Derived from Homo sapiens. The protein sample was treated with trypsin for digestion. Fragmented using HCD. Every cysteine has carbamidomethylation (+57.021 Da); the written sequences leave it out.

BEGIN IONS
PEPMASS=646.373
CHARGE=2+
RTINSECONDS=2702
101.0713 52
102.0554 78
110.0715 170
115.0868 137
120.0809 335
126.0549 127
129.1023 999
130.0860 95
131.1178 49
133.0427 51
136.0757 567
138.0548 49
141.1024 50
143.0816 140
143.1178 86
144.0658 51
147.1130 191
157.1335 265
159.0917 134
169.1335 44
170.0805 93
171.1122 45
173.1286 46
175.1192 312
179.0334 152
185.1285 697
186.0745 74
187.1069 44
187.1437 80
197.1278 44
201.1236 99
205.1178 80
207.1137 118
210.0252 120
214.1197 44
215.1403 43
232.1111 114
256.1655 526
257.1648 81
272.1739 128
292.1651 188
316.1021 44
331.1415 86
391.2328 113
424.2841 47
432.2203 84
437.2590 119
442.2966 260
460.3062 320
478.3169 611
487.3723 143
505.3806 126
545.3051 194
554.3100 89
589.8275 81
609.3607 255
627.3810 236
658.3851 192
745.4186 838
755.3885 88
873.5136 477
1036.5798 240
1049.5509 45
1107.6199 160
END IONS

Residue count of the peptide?
Number of residues: 11.

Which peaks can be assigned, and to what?
y1 +R: 175.1192
y3 +QE: 432.2203
y4 +L: 545.3051
y5 +I: 658.3851
y6 +S: 745.4186
y7 +K: 873.5136
y7++: 437.2590
y8 +Y: 1036.5798
y9 +A: 1107.6199
y9++: 554.3100
y10++ +A: 589.8275
b2 +IA: 185.1285
b3 +A: 256.1655
a2: 157.1335
int(AA-CO): 115.0868
int(AA): 143.0816
int(SI-CO): 173.1286
int(SI): 201.1236
int(YK): 292.1651
imm. Q: 101.0713
imm. E: 102.0554
imm. Y: 136.0757

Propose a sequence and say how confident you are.
IAAYKSILQER, very high

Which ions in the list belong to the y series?
y1, y3, y4, y5, y6, y7, y8, y9 and y10.

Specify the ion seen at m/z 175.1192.
The m/z 175.1192 peak is y1, meaning the last residue (R), charge 1+.

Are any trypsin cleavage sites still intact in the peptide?
Yes: after K5 (1 in all).

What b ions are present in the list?
b2 and b3.